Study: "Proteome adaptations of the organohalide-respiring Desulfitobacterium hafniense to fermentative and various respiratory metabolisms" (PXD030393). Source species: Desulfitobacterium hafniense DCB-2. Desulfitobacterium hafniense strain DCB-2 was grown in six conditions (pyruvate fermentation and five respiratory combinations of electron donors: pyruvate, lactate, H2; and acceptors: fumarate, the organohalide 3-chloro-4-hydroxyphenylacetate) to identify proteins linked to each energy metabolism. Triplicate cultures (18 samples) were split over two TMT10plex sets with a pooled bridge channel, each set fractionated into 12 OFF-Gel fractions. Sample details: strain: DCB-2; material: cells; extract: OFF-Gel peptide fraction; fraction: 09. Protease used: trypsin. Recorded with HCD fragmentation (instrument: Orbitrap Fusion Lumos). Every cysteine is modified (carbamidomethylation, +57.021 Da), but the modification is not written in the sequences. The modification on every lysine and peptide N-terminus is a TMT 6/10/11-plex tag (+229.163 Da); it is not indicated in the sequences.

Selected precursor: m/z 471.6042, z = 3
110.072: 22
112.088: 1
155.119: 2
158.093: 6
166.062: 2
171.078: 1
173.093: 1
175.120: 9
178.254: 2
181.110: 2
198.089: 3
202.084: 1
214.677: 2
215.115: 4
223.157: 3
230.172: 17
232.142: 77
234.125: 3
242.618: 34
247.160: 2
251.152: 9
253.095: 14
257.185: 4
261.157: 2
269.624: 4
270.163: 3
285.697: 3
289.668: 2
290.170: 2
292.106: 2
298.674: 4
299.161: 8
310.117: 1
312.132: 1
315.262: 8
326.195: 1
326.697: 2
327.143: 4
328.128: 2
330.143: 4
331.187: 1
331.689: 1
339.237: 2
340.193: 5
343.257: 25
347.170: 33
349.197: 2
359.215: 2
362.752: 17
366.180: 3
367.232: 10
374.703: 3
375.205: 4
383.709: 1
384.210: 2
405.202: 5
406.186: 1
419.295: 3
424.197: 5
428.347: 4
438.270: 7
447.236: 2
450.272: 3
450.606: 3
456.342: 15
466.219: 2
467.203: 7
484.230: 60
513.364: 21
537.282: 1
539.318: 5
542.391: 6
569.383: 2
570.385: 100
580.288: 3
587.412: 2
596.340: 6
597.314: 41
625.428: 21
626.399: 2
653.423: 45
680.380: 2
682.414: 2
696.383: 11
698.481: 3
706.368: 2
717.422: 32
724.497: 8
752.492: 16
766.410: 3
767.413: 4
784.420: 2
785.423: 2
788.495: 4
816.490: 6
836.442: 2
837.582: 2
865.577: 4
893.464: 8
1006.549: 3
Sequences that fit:
#1 LIGGM(ox)VLHDGR | 99%
Modified residues: oxidation on M5
Monoisotopic mass: 1411.7809 Da
Intensity explained: 77%
Cleavages seen: 10 of 10
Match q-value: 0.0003
Protein: Protein translocase subunit SecA (secA, Q24MT3)
Taxon: Desulfitobacterium hafniense
Termini: one end was not made by the enzyme
Order not fixed by the main ion series: none
Explained peaks: [(110.072, "immonium H"), (112.088, "immonium R-NH3"), (158.093, "y1-NH3"), (175.120, "y1"), (215.115, "y2-NH3"), (223.157, "int. LH-CO"), (230.172, "whole tag"), (232.142, "y2"), (242.618, "y4^2"), (251.152, "int. LH"), (253.095, "int. HD"), (299.161, "y5^2"), (310.117, "int. HDG"), (315.262, "a1"), (330.143, "y3-NH3"), (343.257, "b1"), (347.170, "y3"), (366.180, "int. LHD"), (428.347, "a2"), (450.272, "p-CH4SO^3"), (450.606, "p-CH4SO^3 isotope"), (456.342, "b2"), (466.219, "y4-H2O"), (467.203, "y4-NH3"), (484.230, "y4"), (513.364, "b3"), (542.391, "a4"), (570.385, "b4"), (580.288, "y5-NH3"), (597.314, "y5"), (653.423, "b5-CH4SO"), (696.383, "y6"), (717.422, "b5"), (752.492, "b6-CH4SO"), (788.495, "a6"), (816.490, "b6"), (836.442, "y8-CH4SO"), (865.577, "b7-CH4SO"), (893.464, "y9-CH4SO"), (1006.549, "y10-CH4SO")]